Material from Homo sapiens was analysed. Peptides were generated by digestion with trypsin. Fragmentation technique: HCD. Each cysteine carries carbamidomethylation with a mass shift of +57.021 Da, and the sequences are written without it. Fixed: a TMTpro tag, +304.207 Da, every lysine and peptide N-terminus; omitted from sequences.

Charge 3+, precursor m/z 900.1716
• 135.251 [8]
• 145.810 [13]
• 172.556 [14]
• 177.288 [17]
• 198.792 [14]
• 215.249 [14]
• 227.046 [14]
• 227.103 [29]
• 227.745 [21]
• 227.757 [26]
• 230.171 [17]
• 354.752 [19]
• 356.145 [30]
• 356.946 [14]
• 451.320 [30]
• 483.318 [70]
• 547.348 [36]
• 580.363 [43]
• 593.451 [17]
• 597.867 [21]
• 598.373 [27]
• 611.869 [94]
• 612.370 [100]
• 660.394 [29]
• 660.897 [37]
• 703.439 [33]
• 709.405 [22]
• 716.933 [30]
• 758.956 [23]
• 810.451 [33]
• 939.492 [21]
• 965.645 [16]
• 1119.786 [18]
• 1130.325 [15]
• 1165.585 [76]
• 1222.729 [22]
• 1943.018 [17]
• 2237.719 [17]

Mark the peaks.
ion	m/z
y1 +K	451.320
y2 +E	580.363
y3 +E	709.405
y4 +T	810.451
y5 +E	939.492
y7 +PE	1165.585
b3^2 +KID	483.318
b5^2 +GA	547.348
b6 +E	1222.729
b6^2	611.869
b7^2 +P	660.394
b8^2 +L	716.933
b9-NH3^2	758.956
internal-EP	227.103
internal-PEE	356.145
b6^2 M+1	612.370
b7^2 M+1	660.897

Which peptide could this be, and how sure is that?
KIDGAEPLTPEETEEK (prob. 0.99)

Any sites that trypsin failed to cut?
Yes, 1: after K1.

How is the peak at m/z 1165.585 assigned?
mz=1165.585; ion=y7; description=the last 7 residues (PEETEEK), charge 1+

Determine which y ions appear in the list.
y1, y2, y3, y4, y5 and y7.